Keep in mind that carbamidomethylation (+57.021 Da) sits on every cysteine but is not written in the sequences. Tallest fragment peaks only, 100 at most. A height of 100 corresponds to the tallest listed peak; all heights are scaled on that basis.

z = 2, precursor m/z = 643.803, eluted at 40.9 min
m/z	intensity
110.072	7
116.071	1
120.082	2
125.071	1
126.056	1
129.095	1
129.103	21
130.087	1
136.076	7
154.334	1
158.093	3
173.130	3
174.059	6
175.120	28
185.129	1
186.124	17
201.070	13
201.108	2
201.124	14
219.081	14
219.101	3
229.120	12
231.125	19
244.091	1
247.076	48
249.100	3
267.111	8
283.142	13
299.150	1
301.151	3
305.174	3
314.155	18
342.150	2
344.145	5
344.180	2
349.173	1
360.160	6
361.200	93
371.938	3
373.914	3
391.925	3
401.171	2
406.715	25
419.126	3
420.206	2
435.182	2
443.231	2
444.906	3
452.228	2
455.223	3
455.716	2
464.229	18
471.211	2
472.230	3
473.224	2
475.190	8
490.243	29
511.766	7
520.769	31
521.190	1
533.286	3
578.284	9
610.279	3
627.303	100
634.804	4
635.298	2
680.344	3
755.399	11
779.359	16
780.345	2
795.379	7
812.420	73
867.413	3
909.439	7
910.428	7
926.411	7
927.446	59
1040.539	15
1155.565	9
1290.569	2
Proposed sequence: MDIDGKHEWR (confident, 99%)
Theoretical neutral mass: 1285.5874 Da; Matched intensity: 81%; Bonds covered: 9 of 9; Protein match: VIP36-like protein (LMAN2L, Q9H0V9); Residues: 226-235; Observed mass: 1285.591 Da; Residues the ladder does not order: none
Identified fragments:
- 175.120: y1 +R
- 361.200: y2 +W
- 490.243: y3 +E
- 627.303: y4 +H
- 755.399: y5 +K
- 812.420: y6 +G
- 406.715: y6++
- 927.446: y7 +D
- 464.229: y7++
- 1040.539: y8 +I
- 520.769: y8++
- 1155.565: y9 +D
- 578.284: y9++
- 247.076: b2 +MD
- 360.160: b3 +I
- 475.190: b4 +D
- 926.411: b8
- 158.093: y1-NH3
- 472.230: y3-H2O
- 610.279: y4-NH3
- 909.439: y7-H2O
- 910.428: y7-NH3
- 455.223: y7-H2O++
- 455.716: y7-NH3++
- 511.766: y8-H2O++
- 342.150: b3-H2O
- 779.359: b7-H2O
- 780.345: b7-NH3
- 219.081: a2
- 634.804: p-H2O++
- 186.124: int. GK
- 201.124: int. DI-CO
- 229.120: int. DI
- 249.100: int. HE-H2O
- 267.111: int. HE
- 301.151: int. DGK
- 344.145: int. DID
- 401.171: int. DIDG
- 452.228: int. GKHE
- 110.072: imm H

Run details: The sample was obtained from Homo sapiens. Fragment ions were generated by HCD.